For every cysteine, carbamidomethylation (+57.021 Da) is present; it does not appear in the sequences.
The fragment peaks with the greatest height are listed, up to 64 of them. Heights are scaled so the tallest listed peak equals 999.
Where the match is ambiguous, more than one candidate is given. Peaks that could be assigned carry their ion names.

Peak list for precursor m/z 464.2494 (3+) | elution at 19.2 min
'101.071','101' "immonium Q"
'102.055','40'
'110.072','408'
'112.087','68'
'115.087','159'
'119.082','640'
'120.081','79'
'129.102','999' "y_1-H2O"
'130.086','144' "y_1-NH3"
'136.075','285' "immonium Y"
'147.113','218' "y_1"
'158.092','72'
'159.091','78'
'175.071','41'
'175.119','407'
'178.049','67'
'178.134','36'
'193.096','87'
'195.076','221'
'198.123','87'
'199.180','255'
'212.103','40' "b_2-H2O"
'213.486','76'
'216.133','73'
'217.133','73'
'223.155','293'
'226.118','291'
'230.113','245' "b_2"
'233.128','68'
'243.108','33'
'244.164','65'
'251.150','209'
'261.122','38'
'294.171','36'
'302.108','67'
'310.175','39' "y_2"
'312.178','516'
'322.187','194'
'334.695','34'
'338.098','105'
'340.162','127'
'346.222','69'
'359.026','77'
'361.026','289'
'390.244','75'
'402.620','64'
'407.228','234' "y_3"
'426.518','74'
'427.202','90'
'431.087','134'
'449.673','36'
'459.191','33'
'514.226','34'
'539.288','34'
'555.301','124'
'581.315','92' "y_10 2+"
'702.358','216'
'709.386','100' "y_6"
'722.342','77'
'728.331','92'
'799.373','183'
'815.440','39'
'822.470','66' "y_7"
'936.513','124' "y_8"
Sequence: TQPQNLSSKPYK
Confidence: firm
Mods: none
Formula: C61H99N17O20
Theoretical neutral mass: 1389.7252 Da
Mass error: +0.8 ppm
Intensity explained: 28%

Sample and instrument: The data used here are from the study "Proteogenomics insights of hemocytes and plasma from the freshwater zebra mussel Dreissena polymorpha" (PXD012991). Organism of origin: Dreissena polymorpha. The enzyme used for digestion was trypsin. Instrument | Q Exactive.